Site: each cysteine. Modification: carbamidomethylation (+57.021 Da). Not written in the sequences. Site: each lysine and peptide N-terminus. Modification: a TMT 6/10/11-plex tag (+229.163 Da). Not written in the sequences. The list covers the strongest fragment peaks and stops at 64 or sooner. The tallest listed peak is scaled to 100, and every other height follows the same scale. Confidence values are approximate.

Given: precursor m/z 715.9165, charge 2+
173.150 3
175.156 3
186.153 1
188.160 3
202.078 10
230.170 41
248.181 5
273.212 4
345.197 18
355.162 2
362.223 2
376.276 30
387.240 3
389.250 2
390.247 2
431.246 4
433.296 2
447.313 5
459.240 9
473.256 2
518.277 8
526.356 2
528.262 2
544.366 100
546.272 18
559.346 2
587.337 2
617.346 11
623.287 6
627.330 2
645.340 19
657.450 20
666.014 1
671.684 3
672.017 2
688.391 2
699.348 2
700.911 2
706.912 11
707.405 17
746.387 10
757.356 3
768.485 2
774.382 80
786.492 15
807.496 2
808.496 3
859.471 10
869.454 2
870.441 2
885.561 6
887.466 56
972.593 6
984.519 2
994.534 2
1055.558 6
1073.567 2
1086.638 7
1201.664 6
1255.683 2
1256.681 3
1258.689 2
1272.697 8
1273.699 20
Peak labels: 376.276 -> y1; 447.313 -> y2; 544.366 -> y3; 657.450 -> y4; 786.492 -> y5; 885.561 -> y6; 972.593 -> y7; 1086.638 -> y8; 345.197 -> b1; 459.240 -> b2; 546.272 -> b3; 645.340 -> b4; 774.382 -> b5; 887.466 -> b6; 984.519 -> b7; 1055.558 -> b8; 526.356 -> y3-H2O; 768.485 -> y5-H2O; 528.262 -> b3-H2O; 627.330 -> b4-H2O; 757.356 -> b5-NH3; 869.454 -> b6-H2O; 870.441 -> b6-NH3; 431.246 -> a2; 518.277 -> a3; 617.346 -> a4; 746.387 -> a5; 859.471 -> a6; 706.912 -> precursor-H2O^2; 707.405 -> precursor-NH3^2; 230.170 -> tag ion
Interpretation: DNSVEIPAK [secure]
Elemental formula: C57[13C]8H109N13[15N]2O20
Error: +0.1 ppm
Intensity explained: 82%
Bond coverage: 8 of 8
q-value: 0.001

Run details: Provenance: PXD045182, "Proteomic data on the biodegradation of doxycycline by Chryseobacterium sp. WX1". The sample was sourced from Chryseobacterium sp. P567. Conditions of this sample: strain: WX1; material: cells; time: 24 h; medium: doxycycline degradation medium. The peptides result from digestion with trypsin. Run on Orbitrap Exploris 480, fragmented with HCD.